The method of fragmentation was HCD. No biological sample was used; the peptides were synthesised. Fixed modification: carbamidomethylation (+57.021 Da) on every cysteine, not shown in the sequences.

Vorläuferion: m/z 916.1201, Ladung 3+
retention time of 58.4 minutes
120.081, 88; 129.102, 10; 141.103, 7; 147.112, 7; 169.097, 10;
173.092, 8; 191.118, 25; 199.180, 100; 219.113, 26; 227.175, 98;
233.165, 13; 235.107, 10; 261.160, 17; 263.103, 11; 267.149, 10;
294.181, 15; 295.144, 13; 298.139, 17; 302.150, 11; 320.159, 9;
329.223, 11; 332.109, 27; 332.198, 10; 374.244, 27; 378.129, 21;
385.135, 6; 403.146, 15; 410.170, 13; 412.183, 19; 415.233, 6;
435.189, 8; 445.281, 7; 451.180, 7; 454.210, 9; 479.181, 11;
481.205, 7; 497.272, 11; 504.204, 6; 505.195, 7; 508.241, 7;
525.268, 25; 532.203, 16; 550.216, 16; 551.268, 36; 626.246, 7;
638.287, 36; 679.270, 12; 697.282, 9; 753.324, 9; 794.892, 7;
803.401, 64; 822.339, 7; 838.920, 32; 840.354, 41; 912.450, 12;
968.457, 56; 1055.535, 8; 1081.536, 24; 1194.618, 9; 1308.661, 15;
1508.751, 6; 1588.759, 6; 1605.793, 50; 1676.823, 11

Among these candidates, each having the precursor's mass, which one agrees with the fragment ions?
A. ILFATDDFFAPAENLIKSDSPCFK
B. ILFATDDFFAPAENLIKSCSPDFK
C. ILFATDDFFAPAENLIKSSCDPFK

A fits best.

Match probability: 0.99
Identified fragments: 147.11 [y1], 294.18 [y2], 454.21 [y3], 551.27 [y4], 753.32 [y6], 840.35 [y7], 968.46 [y8], 1081.54 [y9], 1194.62 [y10], 1308.66 [y11], 1508.75 [y13], 1605.79 [y14], 803.40 [y14++], 1676.82 [y15], 838.92 [y15++], 912.45 [y16++], 227.18 [b2], 374.24 [b3], 445.28 [b4], 129.10 [y1-H2O], 822.34 [y7-H2O], 1588.76 [y14-NH3], 794.89 [y14-NH3++], 199.18 [a2], 141.10 [internal AP-CO], 169.10 [internal AP], 173.09 [internal AT], 191.12 [internal FA-CO], 219.11 [internal FA], 233.17 [internal LF-CO], 235.11 [internal DF-CO], 261.16 [internal LF], 263.10 [internal DF], 267.15 [internal FF-CO], 295.14 [internal FF], 298.14 [internal PAE], 302.15 [internal FAT-H2O], 320.16 [internal FAT], 332.11 [internal TDD], 332.20 [internal LFA], 378.13 [internal DDF], 403.15 [internal ATDD], 410.17 [internal DFF], 412.18 [internal PAEN], 435.19 [internal FATD], 481.21 [internal DFFA], 525.27 [internal PAENL], 120.08 [Imm-F]